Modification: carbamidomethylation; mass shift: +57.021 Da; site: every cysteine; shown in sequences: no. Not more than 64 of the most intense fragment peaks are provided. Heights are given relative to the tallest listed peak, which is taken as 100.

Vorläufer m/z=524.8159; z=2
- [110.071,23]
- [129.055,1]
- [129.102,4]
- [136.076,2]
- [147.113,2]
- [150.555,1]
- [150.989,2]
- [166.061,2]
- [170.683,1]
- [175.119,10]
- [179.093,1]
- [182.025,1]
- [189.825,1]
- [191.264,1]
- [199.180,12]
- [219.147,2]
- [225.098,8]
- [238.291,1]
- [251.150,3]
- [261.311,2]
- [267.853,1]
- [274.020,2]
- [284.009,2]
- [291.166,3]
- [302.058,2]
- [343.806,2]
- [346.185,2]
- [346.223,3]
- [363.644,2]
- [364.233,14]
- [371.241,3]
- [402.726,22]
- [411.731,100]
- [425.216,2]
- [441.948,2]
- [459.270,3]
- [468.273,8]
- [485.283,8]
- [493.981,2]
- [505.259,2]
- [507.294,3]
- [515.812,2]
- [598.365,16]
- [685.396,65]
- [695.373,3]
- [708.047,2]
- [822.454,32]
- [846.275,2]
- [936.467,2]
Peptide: LIHSLNPVR [high, 99%]
Mods: none
Calculated mass: 1047.6189 Da
Matched intensity: 84%
From protein: Probable serine carboxypeptidase CPVL (CPVL, Q9H3G5)
Species: Homo sapiens
Observed mass: 1047.617 Da
Fragment annotation: 110.071 -> immonium H, 175.119 -> y1+, 199.180 -> a2+, 225.098 -> internal HS, 251.150 -> internal IH, 346.223 -> b3-H2O+, 364.233 -> b3+, 371.241 -> y3+, 402.726 -> y7-H2O++, 411.731 -> y7++, 459.270 -> y8-H2O++, 468.273 -> y8++, 485.283 -> y4+, 515.812 -> precursor-H2O++, 598.365 -> y5+, 685.396 -> y6+, 822.454 -> y7+

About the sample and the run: In terms of species, the sample is from Homo sapiens. The experiment used HCD for fragmentation.